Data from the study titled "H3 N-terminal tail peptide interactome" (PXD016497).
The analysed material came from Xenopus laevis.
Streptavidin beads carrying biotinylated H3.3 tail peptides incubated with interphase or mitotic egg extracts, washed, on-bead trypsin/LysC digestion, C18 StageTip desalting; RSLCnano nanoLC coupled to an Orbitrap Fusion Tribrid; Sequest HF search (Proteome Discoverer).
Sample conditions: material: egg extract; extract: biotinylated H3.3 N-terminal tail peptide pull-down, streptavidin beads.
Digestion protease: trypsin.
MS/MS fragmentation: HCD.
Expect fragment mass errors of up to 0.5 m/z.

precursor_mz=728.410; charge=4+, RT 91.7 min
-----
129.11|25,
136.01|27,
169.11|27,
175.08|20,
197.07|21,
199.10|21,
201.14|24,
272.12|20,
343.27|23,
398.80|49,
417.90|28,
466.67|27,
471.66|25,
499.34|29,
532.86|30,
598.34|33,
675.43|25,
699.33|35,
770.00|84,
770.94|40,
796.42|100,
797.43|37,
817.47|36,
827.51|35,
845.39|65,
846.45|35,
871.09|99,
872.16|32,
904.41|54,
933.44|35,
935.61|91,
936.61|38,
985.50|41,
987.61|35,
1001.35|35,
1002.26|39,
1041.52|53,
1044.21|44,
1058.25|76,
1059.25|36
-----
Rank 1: LSFVRELPVESDGAVRFVLPTVLNPR (99%)
Monoisotopic mass: 2909.6127 Da
Intensity explained: 66%
Bond coverage: 15 of 25
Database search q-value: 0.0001
Taxon: Xenopus laevis
Neutral mass: 2909.611 Da
Order taken from the database: F3-L7, G13-V18, L23-N24
Fragment annotation: {"y7": 796.42, "y16²⁺": 871.09, "y17²⁺": 935.61, "y14²⁺": 770.00, "b19²⁺": 1058.25, "b7": 845.39, "y24³⁺": 904.41, "b9": 1041.52, "y7²⁺": 398.80, "y18²⁺": 985.50, "y7 isotope": 797.43, "b18²⁺": 1001.35, "y15²⁺": 827.51, "y6": 699.33, "y25³⁺": 933.44, "b7 isotope": 846.45, "y5": 598.34, "y4": 499.34, "b8²⁺": 471.66, "b2": 201.14, "y2": 272.12, "y1": 175.08}